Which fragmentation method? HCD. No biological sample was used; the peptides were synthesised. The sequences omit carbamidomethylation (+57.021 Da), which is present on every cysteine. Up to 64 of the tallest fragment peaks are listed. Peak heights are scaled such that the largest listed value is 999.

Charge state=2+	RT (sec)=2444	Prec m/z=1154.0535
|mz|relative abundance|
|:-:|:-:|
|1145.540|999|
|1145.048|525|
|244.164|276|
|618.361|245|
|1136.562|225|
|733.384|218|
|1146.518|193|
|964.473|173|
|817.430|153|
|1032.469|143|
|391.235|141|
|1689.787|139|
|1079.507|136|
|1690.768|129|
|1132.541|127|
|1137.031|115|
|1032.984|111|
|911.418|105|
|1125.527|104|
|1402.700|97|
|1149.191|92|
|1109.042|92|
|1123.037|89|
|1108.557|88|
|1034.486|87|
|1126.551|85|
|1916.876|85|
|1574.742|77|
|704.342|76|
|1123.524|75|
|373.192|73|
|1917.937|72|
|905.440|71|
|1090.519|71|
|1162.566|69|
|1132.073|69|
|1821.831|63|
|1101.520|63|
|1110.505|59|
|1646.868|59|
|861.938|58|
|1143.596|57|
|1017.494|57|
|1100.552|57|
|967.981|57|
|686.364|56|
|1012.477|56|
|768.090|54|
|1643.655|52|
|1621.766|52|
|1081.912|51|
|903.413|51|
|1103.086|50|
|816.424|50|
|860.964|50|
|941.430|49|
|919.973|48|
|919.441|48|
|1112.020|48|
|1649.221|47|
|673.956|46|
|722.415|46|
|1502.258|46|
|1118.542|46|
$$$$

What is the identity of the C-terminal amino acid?
That is lysine (K).

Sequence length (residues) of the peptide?
Length: 21 residues.

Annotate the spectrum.
y2 244.164, y3 391.235, y6 618.361, y7 733.384, y9 905.440, y10 1034.486, y11 1162.566, y15 1621.766, y17 1821.831, y17^2 911.418, y18^2 967.981, y19^2 1017.494, b3 373.192, b6 686.364, b8 903.413, b9 1032.469, b10 1145.540, b14 1574.742, b18 1916.876, prec-H2O^2 1145.048

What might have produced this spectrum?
{"LCVIAECGELKEGDDGGIFPK": "99%"}

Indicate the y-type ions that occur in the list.
y2, y3, y6, y7, y9, y10, y11, y15, y17, y18 and y19.